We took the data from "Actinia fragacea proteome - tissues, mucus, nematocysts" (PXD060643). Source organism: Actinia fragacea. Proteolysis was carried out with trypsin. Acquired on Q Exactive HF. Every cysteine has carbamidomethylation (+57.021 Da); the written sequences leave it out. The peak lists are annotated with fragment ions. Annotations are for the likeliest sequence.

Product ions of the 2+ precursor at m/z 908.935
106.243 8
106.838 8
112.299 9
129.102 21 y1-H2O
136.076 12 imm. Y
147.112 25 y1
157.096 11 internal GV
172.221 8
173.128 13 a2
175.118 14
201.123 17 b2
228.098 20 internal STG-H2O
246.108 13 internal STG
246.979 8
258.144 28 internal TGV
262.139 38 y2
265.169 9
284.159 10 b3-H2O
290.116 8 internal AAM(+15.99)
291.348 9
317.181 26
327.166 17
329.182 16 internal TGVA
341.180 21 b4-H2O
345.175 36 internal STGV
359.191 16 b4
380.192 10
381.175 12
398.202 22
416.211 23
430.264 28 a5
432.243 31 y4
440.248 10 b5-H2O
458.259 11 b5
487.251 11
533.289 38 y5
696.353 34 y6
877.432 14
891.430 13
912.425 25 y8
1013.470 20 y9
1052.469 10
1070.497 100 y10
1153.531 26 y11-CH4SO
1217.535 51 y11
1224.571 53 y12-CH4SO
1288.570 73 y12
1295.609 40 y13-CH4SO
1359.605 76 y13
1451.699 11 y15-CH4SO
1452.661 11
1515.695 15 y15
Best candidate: ISTGVAAM(+15.99)GTSEYTGLDK
ID confidence: secure
Runners-up: none close
Elemental formula: C76H125N19O30S
Cleavages seen: 14 of 17
Source protein: Sorting nexin (LOC116301225, A0A6P8IHR3)
Location: 245-262
Precursor neutral mass: 1815.855 Da
Order taken from the database: I1-S2, S11-E12, G15-L16